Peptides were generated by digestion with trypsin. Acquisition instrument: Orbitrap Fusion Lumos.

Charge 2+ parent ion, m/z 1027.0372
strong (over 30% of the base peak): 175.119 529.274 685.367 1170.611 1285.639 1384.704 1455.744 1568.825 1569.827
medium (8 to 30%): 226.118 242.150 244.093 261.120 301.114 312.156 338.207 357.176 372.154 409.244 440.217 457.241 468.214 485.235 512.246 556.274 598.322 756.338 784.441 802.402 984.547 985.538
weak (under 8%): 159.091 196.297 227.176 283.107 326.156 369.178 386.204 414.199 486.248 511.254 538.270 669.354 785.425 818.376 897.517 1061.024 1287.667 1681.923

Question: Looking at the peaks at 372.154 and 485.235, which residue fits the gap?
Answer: Here the gap is 113.081, a match for leucine or isoleucine (L/I) with its residue mass of 113.084.

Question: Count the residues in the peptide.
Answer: It contains 20 residues.

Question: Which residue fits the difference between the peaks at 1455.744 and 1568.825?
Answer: The residue matching the gap of 113.081 is leucine or isoleucine (L/I), residue mass 113.084.

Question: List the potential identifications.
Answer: AGDQLLAVN[+0.9840]GESLVGVPQER
Conf.: very strong, 99%

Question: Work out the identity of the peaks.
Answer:
  175.119 y1
  226.118 int. PQ
  227.176 int. LL
  242.150 int. QL
  244.093 b3
  301.114 int. GDQ
  357.176 int. DQL
  372.154 b4
  414.199 int. GDQL
  457.241 a5
  468.214 b5-NH3
  485.235 b5
  512.246 y4-NH3
  529.274 y4
  598.322 b6
  669.354 b7
  685.367 y6
  784.441 y7
  897.517 y8
  984.547 y9
  1170.611 y11
  1285.639 y12
  1384.704 y13
  1455.744 y14
  1568.825 y15
  1569.827 y15+i
  1681.923 y16

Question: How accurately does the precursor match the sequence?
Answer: The calculated m/z comes out at 1027.0317, for an error of +5.4 ppm.

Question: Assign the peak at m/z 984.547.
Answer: m/z 984.547 is identified as y9, representing the last 9 residues (SLVGVPQER), charge 1+.

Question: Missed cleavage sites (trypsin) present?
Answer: No.

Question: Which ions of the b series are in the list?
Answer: b3, b4, b5, b6 and b7.